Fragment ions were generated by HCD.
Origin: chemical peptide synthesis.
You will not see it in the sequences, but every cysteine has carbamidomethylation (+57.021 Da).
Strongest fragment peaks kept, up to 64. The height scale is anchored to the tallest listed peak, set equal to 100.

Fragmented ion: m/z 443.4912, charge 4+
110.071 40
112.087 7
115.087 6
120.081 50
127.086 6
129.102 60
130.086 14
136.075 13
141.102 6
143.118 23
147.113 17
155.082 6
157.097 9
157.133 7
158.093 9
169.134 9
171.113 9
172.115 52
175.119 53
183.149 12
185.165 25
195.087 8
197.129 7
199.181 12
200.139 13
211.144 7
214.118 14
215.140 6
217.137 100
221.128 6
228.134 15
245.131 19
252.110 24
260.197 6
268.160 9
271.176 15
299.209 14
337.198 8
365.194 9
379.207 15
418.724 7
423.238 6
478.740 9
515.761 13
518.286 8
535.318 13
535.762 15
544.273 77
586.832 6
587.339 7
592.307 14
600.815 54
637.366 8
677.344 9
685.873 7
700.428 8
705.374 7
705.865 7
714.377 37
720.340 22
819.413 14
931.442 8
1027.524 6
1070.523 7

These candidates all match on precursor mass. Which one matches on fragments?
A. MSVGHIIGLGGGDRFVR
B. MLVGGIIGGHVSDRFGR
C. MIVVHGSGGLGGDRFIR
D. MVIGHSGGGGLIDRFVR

MLVGGIIGGHVSDRFGR, option B. Matches among the b and y ions: 2 for A, 11 for B, 3 for C and 3 for D.

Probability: 0.99
Peak identities: {"immonium H": 110.071, "immonium R-NH3": 112.087, "immonium F": 120.081, "internal VG-CO": 129.102, "internal GI-CO": 143.118, "internal VG": 157.097, "y_1-NH3": 158.093, "internal GI": 171.113, "y_1": 175.119, "internal GH": 195.087, "internal VGG": 214.118, "a_2": 217.137, "internal GGI": 228.134, "b_2": 245.131, "internal GGH": 252.110, "y_4^2+": 268.160, "internal IGGH": 365.194, "y_3": 379.207, "y_7^2+": 418.724, "y_8-NH3^2+": 478.740, "y_9^2+": 515.761, "y_4-NH3": 518.286, "y_4": 535.318, "y_10-NH3^2+": 535.762, "y_10^2+": 544.273, "y_11-NH3^2+": 592.307, "y_11^2+": 600.815, "y_13-NH3^2+": 677.344, "y_13^2+": 685.873, "y_14-H2O^2+": 705.374, "y_14-NH3^2+": 705.865, "y_14^2+": 714.377, "y_6-NH3": 720.340, "y_7-NH3": 819.413, "y_10-NH3": 1070.523}